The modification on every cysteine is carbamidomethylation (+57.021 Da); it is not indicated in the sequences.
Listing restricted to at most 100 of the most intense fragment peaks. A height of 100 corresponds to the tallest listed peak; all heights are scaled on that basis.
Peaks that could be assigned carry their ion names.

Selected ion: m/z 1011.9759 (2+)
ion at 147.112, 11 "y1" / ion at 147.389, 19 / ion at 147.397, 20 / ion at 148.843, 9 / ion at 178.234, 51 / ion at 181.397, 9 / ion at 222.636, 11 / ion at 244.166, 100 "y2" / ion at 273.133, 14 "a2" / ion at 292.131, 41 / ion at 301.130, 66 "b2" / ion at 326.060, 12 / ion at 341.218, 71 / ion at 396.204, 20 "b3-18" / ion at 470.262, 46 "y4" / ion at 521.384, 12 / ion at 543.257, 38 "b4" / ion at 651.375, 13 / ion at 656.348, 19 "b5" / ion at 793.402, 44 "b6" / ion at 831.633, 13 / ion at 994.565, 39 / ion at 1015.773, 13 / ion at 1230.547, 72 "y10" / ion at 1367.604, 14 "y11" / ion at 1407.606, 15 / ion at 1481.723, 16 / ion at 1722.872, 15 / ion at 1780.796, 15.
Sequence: HYIELHPEEFEEPEPK, 0.90
PTMs: none
Calculated monoisotopic mass: 2021.9371 Da
Explained intensity: 53%
Bonds covered: 7 of 15
Organism: Trichoplusia ni
Observed mass: 2021.937 Da

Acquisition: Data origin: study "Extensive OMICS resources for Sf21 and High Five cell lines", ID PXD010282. The study's record names Spodoptera frugiperda and Trichoplusia ni. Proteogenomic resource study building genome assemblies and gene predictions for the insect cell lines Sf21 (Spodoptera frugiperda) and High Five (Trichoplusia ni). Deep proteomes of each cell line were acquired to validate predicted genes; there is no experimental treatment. Sample conditions: strain: High Five; material: cells; extract: tryptic peptides, high pH reversed-phase prefractionated; method: MaxQuant Andromeda peak list, HCD FTMS. Protease used: trypsin. Multiply charged fragments may be listed at their singly charged m/z, since the data were charge-deconvoluted.